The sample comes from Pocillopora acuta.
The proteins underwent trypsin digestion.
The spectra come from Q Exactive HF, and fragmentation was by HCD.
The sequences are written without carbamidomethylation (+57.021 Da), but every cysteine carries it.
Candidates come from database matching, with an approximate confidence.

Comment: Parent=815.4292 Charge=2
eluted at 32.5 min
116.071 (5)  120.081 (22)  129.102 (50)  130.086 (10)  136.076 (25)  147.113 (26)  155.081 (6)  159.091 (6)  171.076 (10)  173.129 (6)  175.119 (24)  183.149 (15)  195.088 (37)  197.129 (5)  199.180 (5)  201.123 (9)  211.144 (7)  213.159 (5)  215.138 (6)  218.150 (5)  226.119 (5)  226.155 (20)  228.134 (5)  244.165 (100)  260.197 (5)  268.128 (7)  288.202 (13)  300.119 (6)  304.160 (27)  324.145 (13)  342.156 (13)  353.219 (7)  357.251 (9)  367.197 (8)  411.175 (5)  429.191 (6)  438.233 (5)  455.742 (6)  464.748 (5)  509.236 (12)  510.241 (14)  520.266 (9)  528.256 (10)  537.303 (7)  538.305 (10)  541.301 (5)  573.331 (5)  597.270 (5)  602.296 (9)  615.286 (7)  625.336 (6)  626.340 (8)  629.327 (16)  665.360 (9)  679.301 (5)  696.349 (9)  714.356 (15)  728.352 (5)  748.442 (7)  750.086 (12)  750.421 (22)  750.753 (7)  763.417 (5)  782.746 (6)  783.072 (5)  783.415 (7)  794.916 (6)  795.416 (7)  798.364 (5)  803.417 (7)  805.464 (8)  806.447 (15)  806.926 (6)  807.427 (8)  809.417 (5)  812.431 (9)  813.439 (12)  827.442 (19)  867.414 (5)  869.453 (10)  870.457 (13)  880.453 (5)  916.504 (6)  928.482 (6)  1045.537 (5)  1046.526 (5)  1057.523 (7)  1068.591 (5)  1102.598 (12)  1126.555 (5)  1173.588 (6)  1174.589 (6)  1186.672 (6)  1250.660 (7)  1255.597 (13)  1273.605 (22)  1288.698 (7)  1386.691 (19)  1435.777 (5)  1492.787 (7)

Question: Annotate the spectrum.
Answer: 147.113 y1; 244.165 y2; 357.251 y3; 803.417 y7; 916.504 y8; 1102.598 y10; 1288.698 y12; 1435.777 y13; 1492.787 y14; 195.088 b2; 342.156 b3; 429.191 b4; 528.256 b5; 615.286 b6; 714.356 b7; 827.442 b8; 928.482 b9; 464.748 b9++; 1057.523 b10; 1273.605 b12; 1386.691 b13; 129.102 y1-H2O; 130.086 y1-NH3; 226.155 y2-H2O; 324.145 b3-H2O; 411.175 b4-H2O; 510.241 b5-H2O; 696.349 b7-H2O; 455.742 b9-H2O++; 520.266 b10-H2O++; 1126.555 b11-H2O; 1255.597 b12-H2O; 183.149 int(IP-CO); 197.129 int(IT-H2O); 211.144 int(IP); 213.159 int(VI); 215.138 int(IT); 120.081 Imm-F

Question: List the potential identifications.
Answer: HGFSVSVITESEIPK (99%)

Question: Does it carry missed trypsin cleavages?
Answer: None present.

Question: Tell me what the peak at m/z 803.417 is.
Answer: m/z 803.417 corresponds to y7, i.e. the last 7 residues (TESEIPK), charge 1+.